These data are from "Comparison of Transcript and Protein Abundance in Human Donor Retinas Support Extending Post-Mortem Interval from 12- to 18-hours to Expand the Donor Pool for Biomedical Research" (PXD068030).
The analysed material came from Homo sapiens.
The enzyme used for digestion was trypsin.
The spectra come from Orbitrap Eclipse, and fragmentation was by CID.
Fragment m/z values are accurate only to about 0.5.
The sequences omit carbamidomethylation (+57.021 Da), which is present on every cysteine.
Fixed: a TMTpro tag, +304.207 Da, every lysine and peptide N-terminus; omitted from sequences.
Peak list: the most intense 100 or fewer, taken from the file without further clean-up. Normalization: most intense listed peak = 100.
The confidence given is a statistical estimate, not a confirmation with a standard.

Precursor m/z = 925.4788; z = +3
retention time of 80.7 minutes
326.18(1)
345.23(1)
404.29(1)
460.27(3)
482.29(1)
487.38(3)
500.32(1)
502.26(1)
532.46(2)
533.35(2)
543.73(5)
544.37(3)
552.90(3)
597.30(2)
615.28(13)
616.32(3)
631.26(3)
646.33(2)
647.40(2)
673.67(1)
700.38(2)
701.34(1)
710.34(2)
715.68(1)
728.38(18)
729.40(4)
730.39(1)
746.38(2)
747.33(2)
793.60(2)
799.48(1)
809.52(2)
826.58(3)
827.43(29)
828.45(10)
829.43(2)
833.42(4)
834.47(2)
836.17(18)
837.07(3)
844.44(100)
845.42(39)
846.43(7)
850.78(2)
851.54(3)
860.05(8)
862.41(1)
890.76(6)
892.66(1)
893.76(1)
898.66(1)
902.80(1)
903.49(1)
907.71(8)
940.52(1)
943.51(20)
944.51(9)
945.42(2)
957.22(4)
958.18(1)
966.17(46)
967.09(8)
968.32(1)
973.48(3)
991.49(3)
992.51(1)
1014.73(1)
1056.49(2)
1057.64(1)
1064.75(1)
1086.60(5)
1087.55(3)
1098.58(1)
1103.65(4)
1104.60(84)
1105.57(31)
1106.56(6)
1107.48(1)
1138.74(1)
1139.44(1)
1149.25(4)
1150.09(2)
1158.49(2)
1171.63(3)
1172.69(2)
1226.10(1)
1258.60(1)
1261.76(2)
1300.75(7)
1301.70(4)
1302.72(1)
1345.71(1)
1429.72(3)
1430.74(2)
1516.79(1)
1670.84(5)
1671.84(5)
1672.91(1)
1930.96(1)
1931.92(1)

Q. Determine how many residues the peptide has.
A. The peptide has 23 residues.

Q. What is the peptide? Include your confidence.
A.
* VENGEGTIPVESSDIVPTWDGIR (99%)

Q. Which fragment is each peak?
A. y_4+ (460.27), y_7+ (844.44), y_8+ (943.51), y_10+ (1171.63), y_12+ (1345.71), y_15+ (1670.84), y_15++ (836.17), b_3+ (647.40), b_5+ (833.42), b_7+ (991.49), b_8+ (1104.60), b_10+ (1300.75), b_11+ (1429.72), b_12+ (1516.79), b_14++ (860.05), b_16+ (1930.96), b_16++ (966.17), b_7-H2O+ (973.48), b_8-H2O+ (1086.60), b_15-H2O++ (907.71), b_16-H2O++ (957.22), b_19-H2O++ (1149.25), b_5+ isotope (834.47), y_7+ isotope (845.42), y_8+ isotope (944.51), b_7+ isotope (992.51), b_8+ isotope (1105.57), y_10+ isotope (1172.69), b_10+ isotope (1301.70), b_11+ isotope (1430.74), y_15+ isotope (1671.84), b_16+ isotope (1931.92)

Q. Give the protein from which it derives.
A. Double-stranded RNA-specific adenosine deaminase (ADAR, P55265), residues 1004 to 1026.

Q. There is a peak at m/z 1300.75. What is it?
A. The m/z 1300.75 peak is b_10+, meaning the first 10 residues (VENGEGTIPV), charge 1+.

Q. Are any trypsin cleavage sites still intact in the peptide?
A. None present.

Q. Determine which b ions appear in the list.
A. b3, b5, b7, b8, b10, b11, b12, b14 and b16.